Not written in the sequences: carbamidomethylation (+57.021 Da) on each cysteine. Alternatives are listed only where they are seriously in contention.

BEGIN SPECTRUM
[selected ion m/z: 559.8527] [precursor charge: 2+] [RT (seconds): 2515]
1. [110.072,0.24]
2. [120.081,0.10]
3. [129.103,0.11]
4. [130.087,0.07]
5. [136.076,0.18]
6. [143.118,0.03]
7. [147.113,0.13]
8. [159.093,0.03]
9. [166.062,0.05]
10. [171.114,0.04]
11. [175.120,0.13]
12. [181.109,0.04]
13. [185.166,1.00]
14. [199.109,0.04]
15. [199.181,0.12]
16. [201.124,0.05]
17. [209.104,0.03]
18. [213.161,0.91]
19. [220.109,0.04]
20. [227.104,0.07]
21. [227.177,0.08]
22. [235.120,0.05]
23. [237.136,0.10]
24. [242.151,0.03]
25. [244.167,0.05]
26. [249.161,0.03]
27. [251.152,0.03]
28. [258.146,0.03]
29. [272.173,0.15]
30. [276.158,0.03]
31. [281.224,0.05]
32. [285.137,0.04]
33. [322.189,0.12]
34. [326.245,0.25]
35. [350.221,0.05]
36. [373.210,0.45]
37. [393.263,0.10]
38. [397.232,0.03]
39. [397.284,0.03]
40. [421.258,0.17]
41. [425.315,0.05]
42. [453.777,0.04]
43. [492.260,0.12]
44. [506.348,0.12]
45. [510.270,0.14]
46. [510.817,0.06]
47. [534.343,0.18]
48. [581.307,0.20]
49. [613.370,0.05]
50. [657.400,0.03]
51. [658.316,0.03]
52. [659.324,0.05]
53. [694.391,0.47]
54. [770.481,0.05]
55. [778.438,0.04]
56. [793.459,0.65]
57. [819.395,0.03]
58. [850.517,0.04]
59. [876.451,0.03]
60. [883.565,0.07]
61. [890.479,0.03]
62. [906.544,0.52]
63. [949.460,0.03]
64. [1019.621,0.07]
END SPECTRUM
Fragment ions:
110.072,imm. H
129.103,y1-H2O
130.087,y1-NH3
147.113,y1
181.109,int. AH-CO
185.166,a2
199.109,int. PE-CO
199.181,int. LI-CO
209.104,int. AH
213.161,b2
227.104,int. PE
227.177,int. LI
235.120,int. HP
258.146,y2-H2O
276.158,y2
322.189,int. LAH
326.245,b3
373.210,y3
397.232,y7²⁺
397.284,int. IVLA
421.258,int. VLAH
425.315,b4
453.777,y8²⁺
492.260,y4-H2O
510.270,y4
581.307,y5
694.391,y6
793.459,y7
906.544,y8
1019.621,y9
Rank 1: VLIVLAHPEK
Estimated probability: 99%
Chemical formula: C53H91N13O13
Theoretical neutral mass: 1117.6859 Da
Cleavages seen: 9 of 9
Measured neutral mass: 1117.691 Da
Residues the ladder does not order: none

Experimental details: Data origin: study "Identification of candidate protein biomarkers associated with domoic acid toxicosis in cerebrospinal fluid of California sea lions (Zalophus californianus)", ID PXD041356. Species of origin: Zalophus californianus. Sample conditions: material: cerebrospinal fluid; setting: stranded animals in rehabilitation, collected post-mortem. The digesting enzyme was trypsin. MS instrument: Orbitrap Fusion Lumos.